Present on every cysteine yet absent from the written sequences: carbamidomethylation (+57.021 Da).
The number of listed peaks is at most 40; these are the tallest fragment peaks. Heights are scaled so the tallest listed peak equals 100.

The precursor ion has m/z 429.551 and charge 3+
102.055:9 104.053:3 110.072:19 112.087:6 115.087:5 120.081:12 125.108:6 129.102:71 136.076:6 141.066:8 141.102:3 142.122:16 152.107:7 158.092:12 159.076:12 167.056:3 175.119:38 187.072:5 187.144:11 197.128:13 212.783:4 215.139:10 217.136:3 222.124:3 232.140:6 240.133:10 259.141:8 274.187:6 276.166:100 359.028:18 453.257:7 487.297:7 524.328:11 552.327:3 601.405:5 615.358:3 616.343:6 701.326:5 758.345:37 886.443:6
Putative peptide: LTGEKGYFDTR [99%]
Modifications: none
Elemental formula: C57H87N15O19
Monoisotopic mass: 1285.6303 Da
Intensity explained: 57%
Bond coverage: 6 of 10
Interpreted peaks:
102.055,Imm-E
112.087,Imm-R-NH3
120.081,Imm-F
136.076,Imm-Y
141.066,internal TG-H2O
158.092,y1-NH3
159.076,internal TG
175.119,y1
187.072,internal GE
187.144,a2
197.128,b2-H2O
215.139,b2
259.141,y2-NH3
276.166,y2
701.326,y5
758.345,y6
886.443,y7

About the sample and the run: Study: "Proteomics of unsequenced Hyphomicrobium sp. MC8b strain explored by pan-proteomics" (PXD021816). The sample analysed here came from Hyphomicrobium sp. MC8b. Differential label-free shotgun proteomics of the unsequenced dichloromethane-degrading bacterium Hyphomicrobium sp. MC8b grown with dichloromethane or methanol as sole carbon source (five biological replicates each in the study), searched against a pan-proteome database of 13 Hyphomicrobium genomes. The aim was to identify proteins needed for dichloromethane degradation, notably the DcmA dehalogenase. Recorded for this sample: strain: MC8b; material: cells; medium: mineral minimal medium; time: exponential phase; genome: PRJEB40967. Proteolytic enzyme: trypsin. Instrument used: Q Exactive HF.